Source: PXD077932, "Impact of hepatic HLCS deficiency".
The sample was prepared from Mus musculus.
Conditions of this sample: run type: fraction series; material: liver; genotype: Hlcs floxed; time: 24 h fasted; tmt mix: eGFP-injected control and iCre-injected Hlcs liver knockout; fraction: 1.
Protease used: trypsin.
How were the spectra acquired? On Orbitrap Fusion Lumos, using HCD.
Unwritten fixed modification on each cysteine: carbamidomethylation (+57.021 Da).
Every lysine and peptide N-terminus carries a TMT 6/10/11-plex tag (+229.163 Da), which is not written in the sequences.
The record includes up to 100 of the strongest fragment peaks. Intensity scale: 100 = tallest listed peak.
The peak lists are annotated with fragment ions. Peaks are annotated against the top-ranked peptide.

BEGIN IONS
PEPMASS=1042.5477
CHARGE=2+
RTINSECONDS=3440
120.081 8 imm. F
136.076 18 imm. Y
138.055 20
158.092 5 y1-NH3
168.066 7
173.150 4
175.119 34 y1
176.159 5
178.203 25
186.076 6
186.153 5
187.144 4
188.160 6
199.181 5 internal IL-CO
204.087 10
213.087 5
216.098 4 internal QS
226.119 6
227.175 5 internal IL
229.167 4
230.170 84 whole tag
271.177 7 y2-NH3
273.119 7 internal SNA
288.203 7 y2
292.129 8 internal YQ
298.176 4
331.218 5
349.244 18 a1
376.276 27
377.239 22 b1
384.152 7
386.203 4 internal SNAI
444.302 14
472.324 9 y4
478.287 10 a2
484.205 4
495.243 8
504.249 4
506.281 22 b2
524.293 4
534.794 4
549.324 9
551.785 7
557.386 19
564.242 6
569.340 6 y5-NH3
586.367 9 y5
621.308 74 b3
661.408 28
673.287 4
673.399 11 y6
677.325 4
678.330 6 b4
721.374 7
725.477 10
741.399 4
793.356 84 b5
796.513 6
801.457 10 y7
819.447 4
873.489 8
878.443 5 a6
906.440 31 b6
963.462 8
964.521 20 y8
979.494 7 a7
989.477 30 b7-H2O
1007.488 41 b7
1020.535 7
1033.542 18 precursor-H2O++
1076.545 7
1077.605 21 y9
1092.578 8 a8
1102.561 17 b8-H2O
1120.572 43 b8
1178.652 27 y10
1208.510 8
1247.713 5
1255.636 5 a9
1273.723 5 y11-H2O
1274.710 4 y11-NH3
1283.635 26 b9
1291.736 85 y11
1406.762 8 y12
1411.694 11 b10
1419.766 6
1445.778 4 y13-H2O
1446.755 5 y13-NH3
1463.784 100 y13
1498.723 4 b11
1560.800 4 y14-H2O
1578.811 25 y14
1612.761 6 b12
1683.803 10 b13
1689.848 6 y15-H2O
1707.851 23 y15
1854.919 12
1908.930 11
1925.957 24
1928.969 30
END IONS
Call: FEDGDLTLYQSNAILR
Reliability: 99%
Could also be: -
PTMs: only the fixed ones; Elemental formula: C90[13C]4H147N22[15N]O30; Bond coverage: 15 of 15; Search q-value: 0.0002; Neutral mass: 2083.081 Da